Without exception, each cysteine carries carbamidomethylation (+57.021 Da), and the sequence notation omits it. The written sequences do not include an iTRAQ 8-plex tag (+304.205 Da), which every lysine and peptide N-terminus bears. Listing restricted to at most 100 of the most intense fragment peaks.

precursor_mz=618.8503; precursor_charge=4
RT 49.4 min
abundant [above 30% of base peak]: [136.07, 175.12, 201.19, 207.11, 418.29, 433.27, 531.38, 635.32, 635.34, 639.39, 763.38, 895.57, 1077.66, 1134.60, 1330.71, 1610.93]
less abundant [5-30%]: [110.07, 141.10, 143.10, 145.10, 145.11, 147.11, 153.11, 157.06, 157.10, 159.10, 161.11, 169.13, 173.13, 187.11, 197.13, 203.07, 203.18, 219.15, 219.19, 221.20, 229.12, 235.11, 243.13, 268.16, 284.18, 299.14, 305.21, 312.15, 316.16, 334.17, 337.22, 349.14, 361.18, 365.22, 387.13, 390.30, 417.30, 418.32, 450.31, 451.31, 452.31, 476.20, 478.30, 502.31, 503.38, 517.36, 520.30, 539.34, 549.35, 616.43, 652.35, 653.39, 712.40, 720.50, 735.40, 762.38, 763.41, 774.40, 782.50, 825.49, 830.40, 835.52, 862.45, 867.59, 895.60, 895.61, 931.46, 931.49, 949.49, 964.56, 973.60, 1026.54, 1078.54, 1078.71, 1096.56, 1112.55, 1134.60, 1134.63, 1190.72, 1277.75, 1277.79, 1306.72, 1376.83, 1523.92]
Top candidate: QSDQVSFVSLIEDLKR (99%)
Theoretical neutral mass: 2471.3845 Da
Precursor error: -5.0 ppm
Bonds covered: 13 of 15
Species: Mus musculus
Assignments: y(1) at 175.12; y(3) at 720.50; y(4) at 835.52; y(5) at 964.56; y(6) at 1077.66; y(6)^2 at 539.34; y(8) at 1277.79; y(8)^2 at 639.39; y(9) at 1376.83; y(10) at 1523.92; y(11) at 1610.93; b(1) at 433.27; b(2) at 520.30; b(3) at 635.34; b(4) at 763.38; b(5) at 862.45; b(6) at 949.49; b(7) at 1096.56; b(6)-H2O at 931.49; b(7)-H2O at 1078.54; internal VSF-H2O at 316.16; internal VSF at 334.17; whole tag at 305.21

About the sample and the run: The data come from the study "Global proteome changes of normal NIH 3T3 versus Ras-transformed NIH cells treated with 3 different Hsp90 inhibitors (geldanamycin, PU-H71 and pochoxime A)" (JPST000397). Sample from Mus musculus. Protease: trypsin. Instrument used: TripleTOF 5600.